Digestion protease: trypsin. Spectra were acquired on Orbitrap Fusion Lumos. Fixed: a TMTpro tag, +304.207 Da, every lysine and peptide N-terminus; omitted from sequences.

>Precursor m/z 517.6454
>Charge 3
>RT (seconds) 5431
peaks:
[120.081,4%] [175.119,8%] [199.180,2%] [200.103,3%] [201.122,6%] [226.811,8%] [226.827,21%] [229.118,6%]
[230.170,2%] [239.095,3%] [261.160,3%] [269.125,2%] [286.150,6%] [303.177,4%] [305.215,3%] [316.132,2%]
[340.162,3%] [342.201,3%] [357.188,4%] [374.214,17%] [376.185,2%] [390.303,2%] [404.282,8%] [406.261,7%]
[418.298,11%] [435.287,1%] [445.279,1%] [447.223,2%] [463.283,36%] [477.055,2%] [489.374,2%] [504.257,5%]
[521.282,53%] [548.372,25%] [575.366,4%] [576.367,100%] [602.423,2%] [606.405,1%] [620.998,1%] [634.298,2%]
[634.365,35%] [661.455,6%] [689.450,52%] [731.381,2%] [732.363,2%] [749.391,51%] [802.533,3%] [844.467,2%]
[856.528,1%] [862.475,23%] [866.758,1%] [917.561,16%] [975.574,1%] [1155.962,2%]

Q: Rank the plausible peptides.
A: TGLILDIFAQR 0.99

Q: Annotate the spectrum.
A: 120.081 -> imm(F) | 175.119 -> y1 | 200.103 -> internal AQ | 201.122 -> internal LD-CO | 229.118 -> internal LD | 261.160 -> internal IF | 286.150 -> y2-NH3 | 303.177 -> y2 | 305.215 -> cleaved tag | 342.201 -> internal ILD | 357.188 -> y3-NH3 | 374.214 -> y3 | 376.185 -> internal DIF | 406.261 -> b1 | 435.287 -> a2 | 447.223 -> internal DIFA | 463.283 -> b2 | 504.257 -> y4-NH3 | 521.282 -> y4 | 548.372 -> a3 | 576.367 -> b3 | 634.365 -> y5 | 661.455 -> a4 | 689.450 -> b4 | 731.381 -> y6-H2O | 732.363 -> y6-NH3 | 749.391 -> y6 | 802.533 -> b5 | 844.467 -> y7-H2O | 862.475 -> y7 | 917.561 -> b6

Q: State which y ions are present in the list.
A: y1, y2, y3, y4, y5, y6 and y7.

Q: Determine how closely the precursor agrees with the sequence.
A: The theoretical value, m/z 517.6457, yields a relative error of -0.6 ppm.